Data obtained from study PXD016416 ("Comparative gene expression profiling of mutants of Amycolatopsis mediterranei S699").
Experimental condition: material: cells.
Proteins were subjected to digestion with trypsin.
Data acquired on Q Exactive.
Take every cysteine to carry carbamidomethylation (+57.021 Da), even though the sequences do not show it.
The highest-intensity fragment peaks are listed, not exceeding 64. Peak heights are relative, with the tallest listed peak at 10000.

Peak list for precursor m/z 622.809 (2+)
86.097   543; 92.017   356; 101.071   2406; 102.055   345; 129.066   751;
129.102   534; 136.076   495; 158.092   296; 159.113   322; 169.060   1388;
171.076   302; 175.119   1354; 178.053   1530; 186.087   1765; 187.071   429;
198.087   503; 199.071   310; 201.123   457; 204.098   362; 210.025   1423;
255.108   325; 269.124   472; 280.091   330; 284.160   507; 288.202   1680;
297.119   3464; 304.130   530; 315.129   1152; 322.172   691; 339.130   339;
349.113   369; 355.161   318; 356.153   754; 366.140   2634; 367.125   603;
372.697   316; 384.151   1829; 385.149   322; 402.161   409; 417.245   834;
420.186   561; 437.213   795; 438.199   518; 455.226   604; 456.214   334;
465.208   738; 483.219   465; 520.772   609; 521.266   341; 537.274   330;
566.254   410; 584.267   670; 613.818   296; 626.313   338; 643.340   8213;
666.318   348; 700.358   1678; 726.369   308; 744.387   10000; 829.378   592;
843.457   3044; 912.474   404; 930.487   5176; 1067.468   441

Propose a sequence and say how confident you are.
EGQSVTPEELR [firm]

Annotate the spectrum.
- imm L/I, 86.097
- imm Q, 101.071
- a1, 102.055
- y1-NH3, 158.092
- b2-H2O, 169.060
- y1, 175.119
- int GQ, 186.087
- b2, 187.071
- int VT, 201.123
- y2, 288.202
- b3-H2O, 297.119
- b3, 315.129
- y5 2+, 322.172
- y6 2+, 372.697
- b4-H2O, 384.151
- b4, 402.161
- y3, 417.245
- b5-H2O, 483.219
- y9-H2O 2+, 520.772
- y9-NH3 2+, 521.266
- b6-H2O, 584.267
- y5-NH3, 626.313
- y5, 643.340
- y6-H2O, 726.369
- y6, 744.387
- y7, 843.457
- y8-H2O, 912.474
- y8, 930.487

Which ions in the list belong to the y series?
y1, y2, y3, y5, y6, y7 and y8.

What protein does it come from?
Long-chain-fatty-acid--CoA ligase (RAM_43160, A0A9R0UDL7), residues 483 to 493.

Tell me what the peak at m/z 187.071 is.
The signal at m/z 187.071 is annotated b2: the first 2 residues (EG), charge 1+.

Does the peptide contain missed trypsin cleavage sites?
Missed sites: 0.